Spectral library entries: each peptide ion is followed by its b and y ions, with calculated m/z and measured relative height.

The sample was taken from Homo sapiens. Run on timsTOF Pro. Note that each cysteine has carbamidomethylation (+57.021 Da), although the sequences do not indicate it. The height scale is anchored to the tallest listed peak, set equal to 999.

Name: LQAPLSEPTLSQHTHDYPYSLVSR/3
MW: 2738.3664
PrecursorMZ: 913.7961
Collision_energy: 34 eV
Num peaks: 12
242.150 999 b2
313.187 617 b3
410.240 631 b4
610.356 411 b6
701.870 673 b13^2+
739.398 680 b7
1000.995 418 y17^2+
1065.516 652 y18^2+
1109.032 347 y19^2+
1165.574 319 y20^2+
1214.101 680 y21^2+
1236.601 290 y10

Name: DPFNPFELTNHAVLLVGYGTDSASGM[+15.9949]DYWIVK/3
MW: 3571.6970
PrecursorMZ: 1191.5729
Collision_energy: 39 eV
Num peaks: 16
360.155 586 b3
474.198 359 b4
545.345 490 y4
708.408 490 y5
718.320 999 b6
854.938 485 b15^2+
904.473 724 b16^2+
970.470 335 y7
1027.492 335 y8
1046.009 664 y19^2+
1061.494 365 b9
1114.524 251 y9
1185.561 419 y10
1272.593 132 y11
1273.614 287 b24^2+
1363.678 467 y25^2+

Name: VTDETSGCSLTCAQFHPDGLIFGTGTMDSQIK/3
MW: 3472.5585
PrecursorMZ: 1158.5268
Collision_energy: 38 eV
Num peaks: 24
475.287 595 y4
546.241 848 b5
633.273 301 b6
690.294 472 b7
721.355 363 y6
822.403 575 y7
850.325 445 b8
879.424 123 y8
908.949 479 y17^2+
1003.915 705 b18^2+
1037.493 588 y10
1050.441 698 b10
1082.031 349 y20^2+
1145.509 835 b21^2+
1151.489 561 b11
1162.046 294 y21^2+
1184.562 547 y11
1212.570 404 y22^2+
1269.112 999 y23^2+
1312.628 630 y24^2+
1392.643 219 y25^2+
1421.154 171 y26^2+
1464.670 739 y27^2+
1515.194 370 y28^2+

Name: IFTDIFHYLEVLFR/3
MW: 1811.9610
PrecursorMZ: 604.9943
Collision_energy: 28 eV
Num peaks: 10
261.160 648 b2
435.271 740 y3
538.798 999 y8^2+
640.322 648 b10^2+
663.382 497 y5
776.466 330 y6
776.912 707 y12^2+
850.446 551 y13^2+
939.530 286 y7
1076.589 519 y8

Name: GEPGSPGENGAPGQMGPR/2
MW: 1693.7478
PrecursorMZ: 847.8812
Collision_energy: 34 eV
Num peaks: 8
428.178 999 b5
742.366 473 y7
813.404 303 y8
825.337 571 b9
870.425 892 y9
953.396 428 b11
984.468 384 y10
1267.585 196 y13

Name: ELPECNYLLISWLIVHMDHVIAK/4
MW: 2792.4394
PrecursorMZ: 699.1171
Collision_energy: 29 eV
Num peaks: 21
331.234 570 y3
469.229 740 b4
525.282 947 y9^2+
567.361 651 y5
581.824 718 y10^2+
629.260 999 b5
638.366 984 y11^2+
682.388 503 y6
731.405 451 y12^2+
743.303 733 b6
774.921 947 y13^2+
813.429 718 y7
831.463 784 y14^2+
888.005 725 y15^2+
906.366 385 b7
944.547 910 y16^2+
950.488 207 y8
1019.450 851 b8
1049.556 392 y9
1132.534 525 b9
1162.640 555 y10

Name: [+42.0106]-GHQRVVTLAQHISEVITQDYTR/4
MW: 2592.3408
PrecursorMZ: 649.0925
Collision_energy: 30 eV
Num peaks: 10
448.727 390 y7^2+
635.344 487 b11^2+
735.402 503 b13^2+
783.363 999 y6
795.400 207 y13^2+
799.924 418 b14^2+
849.458 451 b15^2+
896.447 658 y7
995.516 122 y8
1004.564 37 b9

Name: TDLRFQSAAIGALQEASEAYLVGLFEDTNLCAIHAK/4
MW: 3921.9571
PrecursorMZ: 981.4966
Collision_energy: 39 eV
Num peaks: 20
495.754 551 b9^2+
539.330 393 y5
552.296 708 b10^2+
580.807 999 b11^2+
616.325 865 b12^2+
633.336 771 b5
636.306 991 y11^2+
672.867 779 b13^2+
736.896 952 b14^2+
801.418 779 b15^2+
919.463 590 b8
982.501 677 y17^2+
990.500 488 b9
1018.020 543 y18^2+
1082.541 535 y19^2+
1160.606 637 b11
1161.575 826 y21^2+
1226.097 87 y22^2+
1344.727 354 b13
1418.673 338 y12

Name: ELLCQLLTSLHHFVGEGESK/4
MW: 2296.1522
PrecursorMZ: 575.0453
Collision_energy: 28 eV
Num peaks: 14
234.145 320 y2
243.134 471 b2
495.238 657 y9^2+
516.249 253 b4
563.767 690 y10^2+
606.273 600 y6
644.307 337 b5
663.826 634 y12^2+
714.349 528 y13^2+
757.391 713 b6
770.891 483 y14^2+
827.433 999 y15^2+
852.410 359 y8
989.469 157 y9

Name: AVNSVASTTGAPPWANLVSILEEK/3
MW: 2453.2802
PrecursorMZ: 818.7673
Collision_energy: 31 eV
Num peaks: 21
405.198 841 y3
471.256 358 b5
518.282 510 y4
542.293 875 b6
631.366 200 y5
699.885 909 y12^2+
718.398 613 y6
730.373 296 b8
748.411 902 y13^2+
812.441 999 y15^2+
817.467 530 y7
862.965 881 y16^2+
913.488 400 y17^2+
930.551 269 y8
957.004 820 y18^2+
959.479 338 b11
992.523 503 y19^2+
1044.594 351 y9
1115.631 358 y10
1398.763 627 y12
1495.816 165 y13

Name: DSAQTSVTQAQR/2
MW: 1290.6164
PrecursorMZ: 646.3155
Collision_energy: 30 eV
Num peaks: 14
274.103 550 b3
374.215 57 y3
402.162 586 b4
502.273 518 y4
503.210 388 b5
590.242 356 b6
603.321 999 y5
689.310 619 b7
702.389 493 y6
789.421 817 y7
790.358 299 b8
890.469 878 y8
989.453 138 b10
1018.528 320 y9

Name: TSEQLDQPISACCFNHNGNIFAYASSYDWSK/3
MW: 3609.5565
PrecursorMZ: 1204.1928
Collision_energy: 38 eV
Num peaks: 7
559.272 914 b5
674.299 763 b6
802.358 603 b7
943.416 481 y8
1087.455 820 b19^2+
1170.564 999 b11
1405.110 594 y24^2+

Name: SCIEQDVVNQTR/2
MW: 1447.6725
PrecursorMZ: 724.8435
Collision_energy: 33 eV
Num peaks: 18
248.070 843 b2
276.167 266 y2
361.154 817 b3
404.225 999 y3
490.197 164 b4
518.268 537 y4
617.337 342 y5
618.255 480 b5
716.405 919 y6
733.282 293 b6
831.432 551 y7
832.351 377 b7
931.419 133 b8
959.490 382 y8
1045.462 338 b9
1088.533 377 y9
1173.521 98 b10
1201.617 289 y10